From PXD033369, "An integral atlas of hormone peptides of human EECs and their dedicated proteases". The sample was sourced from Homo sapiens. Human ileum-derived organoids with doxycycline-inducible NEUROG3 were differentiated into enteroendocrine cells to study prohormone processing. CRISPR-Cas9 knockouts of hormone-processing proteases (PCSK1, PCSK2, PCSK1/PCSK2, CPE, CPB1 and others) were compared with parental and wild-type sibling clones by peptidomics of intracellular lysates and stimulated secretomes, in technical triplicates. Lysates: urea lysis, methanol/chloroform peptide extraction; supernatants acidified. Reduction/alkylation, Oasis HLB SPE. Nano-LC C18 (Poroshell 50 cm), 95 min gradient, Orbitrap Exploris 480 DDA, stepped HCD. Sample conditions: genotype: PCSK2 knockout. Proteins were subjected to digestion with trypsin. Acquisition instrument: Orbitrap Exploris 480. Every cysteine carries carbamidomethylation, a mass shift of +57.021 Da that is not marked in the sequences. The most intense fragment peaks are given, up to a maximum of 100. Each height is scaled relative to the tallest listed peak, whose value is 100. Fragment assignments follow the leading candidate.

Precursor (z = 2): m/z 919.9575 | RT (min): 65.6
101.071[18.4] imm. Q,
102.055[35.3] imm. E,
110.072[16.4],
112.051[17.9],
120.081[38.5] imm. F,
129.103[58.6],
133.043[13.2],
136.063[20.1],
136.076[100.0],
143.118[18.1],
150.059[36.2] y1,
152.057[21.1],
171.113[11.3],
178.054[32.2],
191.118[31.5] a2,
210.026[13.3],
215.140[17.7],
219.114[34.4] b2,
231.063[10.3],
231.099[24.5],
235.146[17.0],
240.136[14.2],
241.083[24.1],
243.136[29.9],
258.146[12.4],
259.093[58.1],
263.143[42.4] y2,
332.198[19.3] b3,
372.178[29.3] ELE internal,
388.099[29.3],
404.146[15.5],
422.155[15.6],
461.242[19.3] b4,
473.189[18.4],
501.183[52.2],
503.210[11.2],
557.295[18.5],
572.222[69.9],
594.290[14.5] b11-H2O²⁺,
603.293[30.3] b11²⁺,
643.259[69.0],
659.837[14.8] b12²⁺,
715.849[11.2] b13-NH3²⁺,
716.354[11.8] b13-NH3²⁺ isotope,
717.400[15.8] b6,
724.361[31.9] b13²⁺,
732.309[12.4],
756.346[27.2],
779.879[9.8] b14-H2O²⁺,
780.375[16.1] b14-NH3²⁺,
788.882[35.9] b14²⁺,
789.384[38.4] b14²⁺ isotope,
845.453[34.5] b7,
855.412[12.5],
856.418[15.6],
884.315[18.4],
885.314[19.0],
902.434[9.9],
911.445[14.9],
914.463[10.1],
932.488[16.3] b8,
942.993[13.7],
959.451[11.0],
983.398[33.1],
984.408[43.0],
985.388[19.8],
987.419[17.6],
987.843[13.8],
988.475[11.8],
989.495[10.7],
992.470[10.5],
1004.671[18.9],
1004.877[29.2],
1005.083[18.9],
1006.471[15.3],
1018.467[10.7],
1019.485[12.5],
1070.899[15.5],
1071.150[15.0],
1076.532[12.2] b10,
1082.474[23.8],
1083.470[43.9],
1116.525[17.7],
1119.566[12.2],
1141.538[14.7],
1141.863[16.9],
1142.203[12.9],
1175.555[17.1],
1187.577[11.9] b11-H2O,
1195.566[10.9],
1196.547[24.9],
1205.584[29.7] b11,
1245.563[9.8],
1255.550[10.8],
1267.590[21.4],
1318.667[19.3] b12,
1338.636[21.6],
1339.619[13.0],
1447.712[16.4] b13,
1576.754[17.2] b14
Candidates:
1. AFLEKQQSGSELEELM 0.99
Chemical formula: C79H127N19O29S | Theoretical neutral mass: 1837.8768 Da | Mass error: +12.9 ppm | Cleavages seen: 12 of 15 | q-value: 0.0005 | Precursor neutral mass: 1837.900 Da | Cleavage: one end was not made by the enzyme